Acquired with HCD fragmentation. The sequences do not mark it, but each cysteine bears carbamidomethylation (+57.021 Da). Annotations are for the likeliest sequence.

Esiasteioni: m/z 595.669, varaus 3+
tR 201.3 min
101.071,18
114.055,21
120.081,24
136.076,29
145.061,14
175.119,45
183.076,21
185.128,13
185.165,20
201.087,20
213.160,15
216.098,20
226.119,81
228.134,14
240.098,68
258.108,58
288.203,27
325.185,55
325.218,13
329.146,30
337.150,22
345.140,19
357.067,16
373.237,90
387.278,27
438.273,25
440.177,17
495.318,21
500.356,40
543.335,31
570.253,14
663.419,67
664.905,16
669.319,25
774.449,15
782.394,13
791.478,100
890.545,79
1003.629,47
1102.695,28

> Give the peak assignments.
{"175.119": "y1", "288.203": "y2", "500.356": "y4", "663.419": "y5", "791.478": "y6", "890.545": "y7", "1003.629": "y8", "1102.695": "y9", "114.055": "b1", "201.087": "b2", "258.108": "b3", "329.146": "b4", "774.449": "y6-NH3", "543.335": "y9-NH3++", "183.076": "b2-H2O", "240.098": "b3-H2O", "440.177": "b5-H2O", "145.061": "internal-SG", "185.165": "internal-VL-CO", "213.160": "internal-VL", "216.098": "internal-SGA", "226.119": "internal-PQ", "228.134": "internal-QV", "325.185": "internal-PQV", "345.140": "internal-SGAE", "438.273": "internal-PQVL", "101.071": "immonium Q", "136.076": "immonium Y"}

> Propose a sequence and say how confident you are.
(+42.01)-ASGAEPQVLVQYLVLR (firm)